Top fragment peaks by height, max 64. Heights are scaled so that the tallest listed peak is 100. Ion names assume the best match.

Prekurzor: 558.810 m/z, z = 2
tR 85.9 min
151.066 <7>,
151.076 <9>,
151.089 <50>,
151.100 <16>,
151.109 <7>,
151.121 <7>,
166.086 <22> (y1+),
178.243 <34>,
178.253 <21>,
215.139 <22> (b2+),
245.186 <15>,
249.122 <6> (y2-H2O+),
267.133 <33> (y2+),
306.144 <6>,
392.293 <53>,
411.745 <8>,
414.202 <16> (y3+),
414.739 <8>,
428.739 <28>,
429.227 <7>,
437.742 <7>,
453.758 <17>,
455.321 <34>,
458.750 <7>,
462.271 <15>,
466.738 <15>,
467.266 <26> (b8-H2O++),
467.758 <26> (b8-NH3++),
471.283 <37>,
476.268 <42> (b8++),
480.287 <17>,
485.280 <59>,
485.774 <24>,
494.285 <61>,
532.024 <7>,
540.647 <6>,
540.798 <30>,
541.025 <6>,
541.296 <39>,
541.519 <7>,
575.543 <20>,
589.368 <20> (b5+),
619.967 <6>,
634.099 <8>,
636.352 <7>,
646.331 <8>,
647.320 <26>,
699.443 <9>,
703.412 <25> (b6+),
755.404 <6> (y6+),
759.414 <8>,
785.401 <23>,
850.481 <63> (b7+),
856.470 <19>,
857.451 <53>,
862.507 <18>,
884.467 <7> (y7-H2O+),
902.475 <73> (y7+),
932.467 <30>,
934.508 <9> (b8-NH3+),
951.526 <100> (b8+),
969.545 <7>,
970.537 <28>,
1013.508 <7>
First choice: LTFKVNFTF (prob. 0.99)
Modifications: none | Molecular formula: C56H81N11O13 | Calculated mass: 1115.6015 Da | Bond coverage: 6 of 8 | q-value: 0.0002 | Organism: Homo sapiens | Precursor neutral mass: 1115.605 Da

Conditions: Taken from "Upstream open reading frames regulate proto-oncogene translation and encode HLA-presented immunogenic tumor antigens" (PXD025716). Sampled organism(s): Homo sapiens. Sample details: material: CD34-enriched hematopoietic progenitor cells from mobilized blood; clinical group: benign (no hematological malignancy); extract: HLA class I peptides (W6/32 immunoaffinity); method: nano-LC-MS/MS, Orbitrap Fusion Lumos, CID, positive. Digestion: none; peptides measured without protease treatment. Fragment ions were generated by CID.